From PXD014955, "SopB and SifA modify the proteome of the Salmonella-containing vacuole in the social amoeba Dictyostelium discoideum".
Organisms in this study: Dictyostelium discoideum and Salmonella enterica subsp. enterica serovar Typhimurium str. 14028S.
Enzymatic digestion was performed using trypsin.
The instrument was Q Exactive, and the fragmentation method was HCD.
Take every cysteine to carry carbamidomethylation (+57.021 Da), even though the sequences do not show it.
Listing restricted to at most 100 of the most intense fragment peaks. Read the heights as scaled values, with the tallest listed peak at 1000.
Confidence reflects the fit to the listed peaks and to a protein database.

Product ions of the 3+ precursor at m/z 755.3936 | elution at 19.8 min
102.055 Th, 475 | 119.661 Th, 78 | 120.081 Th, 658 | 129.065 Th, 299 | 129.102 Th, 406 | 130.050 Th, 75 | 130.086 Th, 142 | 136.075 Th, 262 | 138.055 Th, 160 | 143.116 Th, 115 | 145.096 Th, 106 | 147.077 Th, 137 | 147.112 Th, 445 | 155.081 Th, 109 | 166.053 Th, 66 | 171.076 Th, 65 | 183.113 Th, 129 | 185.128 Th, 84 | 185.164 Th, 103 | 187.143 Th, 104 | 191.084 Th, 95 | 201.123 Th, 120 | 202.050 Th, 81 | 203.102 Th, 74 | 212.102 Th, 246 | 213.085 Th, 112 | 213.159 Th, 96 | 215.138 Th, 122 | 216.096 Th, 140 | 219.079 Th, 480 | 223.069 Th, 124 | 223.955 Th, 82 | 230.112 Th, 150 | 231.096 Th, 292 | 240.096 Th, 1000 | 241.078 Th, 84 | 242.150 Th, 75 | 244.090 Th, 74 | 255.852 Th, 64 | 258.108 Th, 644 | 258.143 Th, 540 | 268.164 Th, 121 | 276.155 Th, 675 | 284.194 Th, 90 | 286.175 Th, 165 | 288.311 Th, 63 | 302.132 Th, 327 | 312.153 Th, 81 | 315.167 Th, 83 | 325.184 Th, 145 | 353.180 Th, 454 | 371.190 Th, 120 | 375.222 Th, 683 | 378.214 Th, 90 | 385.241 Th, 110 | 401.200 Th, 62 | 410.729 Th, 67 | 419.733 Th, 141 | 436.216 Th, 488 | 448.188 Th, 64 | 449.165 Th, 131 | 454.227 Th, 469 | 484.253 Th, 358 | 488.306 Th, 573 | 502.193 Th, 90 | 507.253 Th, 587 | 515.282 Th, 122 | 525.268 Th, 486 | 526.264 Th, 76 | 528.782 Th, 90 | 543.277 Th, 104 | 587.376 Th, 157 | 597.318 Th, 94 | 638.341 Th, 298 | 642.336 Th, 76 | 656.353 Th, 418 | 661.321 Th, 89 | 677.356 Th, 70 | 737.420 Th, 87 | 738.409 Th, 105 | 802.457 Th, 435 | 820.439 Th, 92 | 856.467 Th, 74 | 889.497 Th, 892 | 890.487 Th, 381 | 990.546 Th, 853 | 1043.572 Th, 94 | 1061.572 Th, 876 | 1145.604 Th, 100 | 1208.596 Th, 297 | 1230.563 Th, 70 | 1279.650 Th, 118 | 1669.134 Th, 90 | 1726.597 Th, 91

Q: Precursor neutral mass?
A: 2263.159 Da, which is the difference m/z − 1.00728 multiplied by 3.

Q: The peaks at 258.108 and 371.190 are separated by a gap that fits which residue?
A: Gap: 113.082 | Match: leucine or isoleucine (L/I) | Residue mass: 113.084

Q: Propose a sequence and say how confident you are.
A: EQLTALVTEAM[Oxidation]ATSSQVLVEK
How sure: high

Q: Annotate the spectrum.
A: [(102.06, "a(1)"), (129.10, "y(1)-H2O"), (130.09, "y(1)-NH3"), (147.11, "y(1)"), (183.11, "int. VT-H2O"), (185.13, "int. AL"), (185.16, "int. LV-CO"), (187.14, "int. LT-CO"), (191.08, "int. AM[Oxidation]-CO"), (201.12, "int. VT"), (203.10, "int. TE-CO"), (213.09, "int. TE-H2O"), (213.16, "int. LV"), (215.14, "int. LT"), (216.10, "int. SQ"), (219.08, "int. AM[Oxidation]"), (230.11, "a(2)"), (231.10, "int. TE"), (240.10, "b(2)-H2O"), (241.08, "b(2)-NH3"), (242.15, "int. QL"), (258.11, "b(2)"), (258.14, "y(2)-H2O"), (268.16, "int. LTA-H2O"), (276.16, "y(2)"), (284.19, "int. ALV"), (286.18, "int. LTA"), (302.13, "int. TEA"), (315.17, "int. SQV"), (353.18, "b(3)-H2O"), (371.19, "b(3)"), (375.22, "y(3)"), (385.24, "int. TALV"), (401.20, "int. VTEA"), (449.17, "int. TEAM[Oxidation]"), (454.23, "b(4)-H2O"), (488.31, "y(4)"), (515.28, "a(5)"), (525.27, "b(5)-H2O"), (543.28, "b(5)"), (587.38, "y(5)"), (638.34, "b(6)-H2O"), (656.35, "b(6)"), (737.42, "b(7)-H2O"), (738.41, "b(7)-NH3"), (802.46, "y(7)"), (856.47, "b(8)"), (889.50, "y(8)"), (990.55, "y(9)"), (1043.57, "y(10)-H2O"), (1061.57, "y(10)"), (1208.60, "y(11)"), (1279.65, "y(12)")]

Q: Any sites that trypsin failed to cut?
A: Zero missed sites.